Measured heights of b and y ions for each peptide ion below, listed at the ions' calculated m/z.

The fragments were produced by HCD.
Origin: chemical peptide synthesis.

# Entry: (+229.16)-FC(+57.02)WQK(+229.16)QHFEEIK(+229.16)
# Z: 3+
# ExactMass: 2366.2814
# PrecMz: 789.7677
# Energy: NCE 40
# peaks
376.2757 / 1.000 "y1"
377.2386 / 0.320 "b1"
489.3598 / 0.460 "y2"
537.2693 / 0.390 "b2"
604.8362 / 0.330 "b5++"
618.4024 / 0.320 "y3"
668.8655 / 0.320 "b6++"
737.3949 / 0.400 "b7++"
747.4450 / 0.450 "y4"
758.9481 / 0.130 "y8++"
810.9291 / 0.110 "b8++"
851.4072 / 0.300 "b4"
875.4504 / 0.230 "b9++"
894.5134 / 0.580 "y5"
939.9717 / 0.160 "b10++"
1031.5723 / 0.420 "y6"
1159.6309 / 0.110 "y7"
1208.6650 / 0.100 "b5"
1336.7236 / 0.050 "b6"
//

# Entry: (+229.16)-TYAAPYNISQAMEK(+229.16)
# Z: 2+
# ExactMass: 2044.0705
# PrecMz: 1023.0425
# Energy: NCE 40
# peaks
331.2179 / 0.440 "b1"
376.2757 / 0.500 "y1"
494.2812 / 0.540 "b2"
505.3183 / 0.210 "y2"
565.3184 / 1.000 "b3"
636.3555 / 0.980 "b4"
707.3959 / 0.210 "y4"
733.4082 / 0.050 "b5"
835.4545 / 0.110 "y5"
896.4716 / 0.060 "b6"
922.4865 / 0.290 "y6"
1010.5145 / 0.160 "b7"
1035.5706 / 0.080 "y7"
1123.5985 / 0.080 "b8"
1149.6135 / 0.050 "y8"
1338.6891 / 0.030 "b10"
1409.7296 / 0.220 "y10"
1480.7667 / 0.050 "y11"
//

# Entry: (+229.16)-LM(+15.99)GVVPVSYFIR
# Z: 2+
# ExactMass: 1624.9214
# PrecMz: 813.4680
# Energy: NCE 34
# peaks
175.1190 / 0.680 "y1"
288.2030 / 0.060 "y2"
343.2543 / 1.000 "b1"
435.2714 / 0.070 "y3"
490.2897 / 0.170 "b2"
547.3112 / 0.080 "b3"
598.3348 / 0.060 "y4"
646.3796 / 0.250 "b4"
685.3668 / 0.050 "y5"
745.4479 / 0.620 "b5"
784.4352 / 0.030 "y6"
881.4880 / 0.610 "y7"
941.5692 / 0.080 "b7"
980.5564 / 0.240 "y8"
1028.6012 / 0.060 "b8"
1079.6248 / 0.060 "y9"
1136.6462 / 0.260 "y10"
1191.6646 / 0.060 "b9"
1283.6816 / 0.090 "y11"
1338.7329 / 0.050 "b10"
1451.8170 / 0.020 "b11"
//

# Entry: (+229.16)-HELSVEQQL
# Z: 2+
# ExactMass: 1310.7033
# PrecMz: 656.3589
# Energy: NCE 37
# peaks
132.1019 / 0.110 "y1"
260.1605 / 0.150 "y2"
348.6975 / 0.580 "b4++"
367.2291 / 0.360 "b1"
388.2191 / 0.020 "y3"
398.2318 / 0.120 "b5++"
462.7531 / 0.330 "b6++"
496.2717 / 0.630 "b2"
526.7823 / 0.080 "b7++"
590.8116 / 0.030 "b8++"
609.3558 / 0.550 "b3"
696.3878 / 1.000 "b4"
795.4562 / 0.440 "b5"
924.4988 / 0.580 "b6"
1052.5574 / 0.180 "b7"
//

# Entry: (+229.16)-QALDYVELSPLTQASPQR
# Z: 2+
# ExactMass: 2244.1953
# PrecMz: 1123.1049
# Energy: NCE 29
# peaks
175.1190 / 0.091 "y1"
358.2288 / 0.455 "b1"
400.2303 / 0.091 "y3"
429.2659 / 0.364 "b2"
542.3500 / 0.273 "b3"
657.3769 / 1.000 "b4"
820.4402 / 0.364 "b5"
919.5087 / 0.364 "b6"
997.5425 / 0.455 "y9"
1048.5513 / 0.455 "b7"
1084.5746 / 0.455 "y10"
1161.6353 / 0.364 "b8"
1197.6586 / 0.364 "y11"
1248.6674 / 0.364 "b9"
1326.7012 / 0.455 "y12"
1425.7697 / 0.273 "y13"
1588.8330 / 0.636 "y14"
1703.8599 / 0.273 "y15"
1816.9440 / 0.182 "y16"
1887.9811 / 0.182 "y17"
//

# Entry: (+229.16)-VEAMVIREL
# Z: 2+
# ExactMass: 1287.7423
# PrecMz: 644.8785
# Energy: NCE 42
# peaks
132.1019 / 0.040 "y1"
261.1445 / 0.010 "y2"
329.2386 / 0.250 "b1"
417.2456 / 0.110 "y3"
458.2812 / 0.260 "b2"
514.8098 / 0.170 "b7++"
529.3184 / 0.540 "b3"
530.3297 / 0.150 "y4"
579.3311 / 0.030 "b8++"
629.3981 / 0.040 "y5"
660.3588 / 1.000 "b4"
759.4272 / 0.610 "b5"
760.4386 / 0.220 "y6"
831.4757 / 0.250 "y7"
872.5113 / 0.120 "b6"
960.5182 / 0.200 "y8"
//